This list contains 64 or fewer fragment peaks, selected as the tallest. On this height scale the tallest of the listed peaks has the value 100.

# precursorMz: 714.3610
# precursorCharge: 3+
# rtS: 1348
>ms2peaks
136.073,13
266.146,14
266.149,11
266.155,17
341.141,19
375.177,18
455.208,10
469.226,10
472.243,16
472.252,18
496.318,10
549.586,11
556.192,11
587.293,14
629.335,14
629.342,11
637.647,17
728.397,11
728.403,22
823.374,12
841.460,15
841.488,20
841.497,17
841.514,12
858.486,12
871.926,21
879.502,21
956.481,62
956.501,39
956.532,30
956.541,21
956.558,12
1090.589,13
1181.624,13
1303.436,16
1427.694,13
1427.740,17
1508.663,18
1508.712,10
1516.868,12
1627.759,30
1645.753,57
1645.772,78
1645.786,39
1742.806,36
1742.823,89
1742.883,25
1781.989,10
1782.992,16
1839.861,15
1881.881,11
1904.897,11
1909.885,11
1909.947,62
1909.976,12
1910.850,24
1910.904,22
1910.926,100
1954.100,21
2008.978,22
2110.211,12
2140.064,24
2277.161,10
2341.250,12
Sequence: HPDRIIFPNHACEDPPAVL
Reliability: strong
Modified residues: none; Molecular formula: C96H145N27O27S; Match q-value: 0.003; Source protein: Low-density lipoprotein receptor-related protein 10 (LRP10, Q7Z4F1); Residues: 17-35; Species: Homo sapiens; Precursor neutral mass: 2140.061 Da; Order not fixed by the main ion series: H1-F7, P8-N9, H10-D14, V18-L19
Explained peaks:
- y5, 496.318
- b7, 879.502
- b9, 1090.589
- b14, 1645.753
- b14++, 823.374
- b15, 1742.806
- b15++, 871.926
- b16, 1839.861
- b17, 1910.904
- b14-H2O, 1627.759

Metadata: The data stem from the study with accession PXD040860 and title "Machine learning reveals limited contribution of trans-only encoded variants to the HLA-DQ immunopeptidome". Source species: Homo sapiens. Recorded for this sample: run type: fraction series; strain: IHW09063; material: HLA-homozygous B lymphoblastoid cells; medium: RPMI with 15% fetal bovine serum and sodium pyruvate; extract: HLA-DQ-bound peptides (SPVL3 antibody affinity eluate); fraction: RP-HPLC fraction 22. The analysis was done without digesting the sample with a protease. For these measurements the instrument was TripleTOF 5600.